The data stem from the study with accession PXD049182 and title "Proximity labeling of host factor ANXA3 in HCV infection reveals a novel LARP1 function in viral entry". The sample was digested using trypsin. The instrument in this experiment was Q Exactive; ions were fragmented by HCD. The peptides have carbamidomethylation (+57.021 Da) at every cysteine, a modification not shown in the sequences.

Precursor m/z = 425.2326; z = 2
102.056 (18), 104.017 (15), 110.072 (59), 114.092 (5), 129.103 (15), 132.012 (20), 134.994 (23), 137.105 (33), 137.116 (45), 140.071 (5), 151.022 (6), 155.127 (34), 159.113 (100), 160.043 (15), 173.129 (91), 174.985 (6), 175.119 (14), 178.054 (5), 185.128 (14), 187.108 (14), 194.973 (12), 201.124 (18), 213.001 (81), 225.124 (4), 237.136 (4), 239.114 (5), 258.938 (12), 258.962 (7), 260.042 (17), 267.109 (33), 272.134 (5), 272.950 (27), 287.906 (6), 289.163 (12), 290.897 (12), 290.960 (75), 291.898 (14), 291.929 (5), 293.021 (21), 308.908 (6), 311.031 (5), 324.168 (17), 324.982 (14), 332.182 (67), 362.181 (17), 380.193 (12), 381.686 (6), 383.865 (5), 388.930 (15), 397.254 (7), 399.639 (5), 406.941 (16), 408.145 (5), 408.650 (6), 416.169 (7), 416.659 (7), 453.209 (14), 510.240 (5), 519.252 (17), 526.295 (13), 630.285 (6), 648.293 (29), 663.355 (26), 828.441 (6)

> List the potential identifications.
* SVHELEK[Label:13C(6)15N(2)] (0.90)

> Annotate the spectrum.
155.13	y1
397.25	y3
526.30	y4
663.36	y5
332.18	y5++
187.11	b2
324.17	b3
453.21	b4
137.12	y1-H2O
159.11	a2
362.18	internal HEL-H2O
380.19	internal HEL
102.06	Imm-E
110.07	Imm-H

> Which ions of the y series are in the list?
y1, y3, y4 and y5.

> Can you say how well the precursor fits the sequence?
The m/z should be 425.2314 in theory, so the error is +2.7 ppm.

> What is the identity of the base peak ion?
m/z 159.113, ion a2, the first 2 residues (SV), charge 1+, minus CO.

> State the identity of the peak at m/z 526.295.
m/z 526.295 is due to y4, that is, the last 4 residues (ELEK), charge 1+.